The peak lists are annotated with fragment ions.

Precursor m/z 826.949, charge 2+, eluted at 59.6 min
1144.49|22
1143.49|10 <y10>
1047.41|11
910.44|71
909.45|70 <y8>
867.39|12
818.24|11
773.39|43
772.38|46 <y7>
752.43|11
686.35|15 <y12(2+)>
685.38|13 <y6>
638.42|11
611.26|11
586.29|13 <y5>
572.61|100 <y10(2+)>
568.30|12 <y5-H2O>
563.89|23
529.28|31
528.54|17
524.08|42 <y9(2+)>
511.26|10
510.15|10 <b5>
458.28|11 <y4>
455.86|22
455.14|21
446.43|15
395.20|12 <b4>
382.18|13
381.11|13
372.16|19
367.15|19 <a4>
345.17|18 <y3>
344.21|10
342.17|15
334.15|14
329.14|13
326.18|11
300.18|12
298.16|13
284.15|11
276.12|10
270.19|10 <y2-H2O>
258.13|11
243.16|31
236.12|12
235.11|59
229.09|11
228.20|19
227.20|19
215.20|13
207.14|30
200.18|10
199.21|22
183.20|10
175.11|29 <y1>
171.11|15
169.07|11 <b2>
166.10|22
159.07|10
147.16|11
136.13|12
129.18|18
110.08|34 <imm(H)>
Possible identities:
1) (-18.01)-EGLIDPHHSVQIGIR | 0.70
2) other | 0.30
Precursor neutral mass: 1651.883 Da

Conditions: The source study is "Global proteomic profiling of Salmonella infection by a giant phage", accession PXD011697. Material from Salmonella phage SPN3US was analysed. The digestion used trypsin. The instrument was Orbitrap Fusion Lumos. MS2 resolution: low (0.5 m/z tolerance).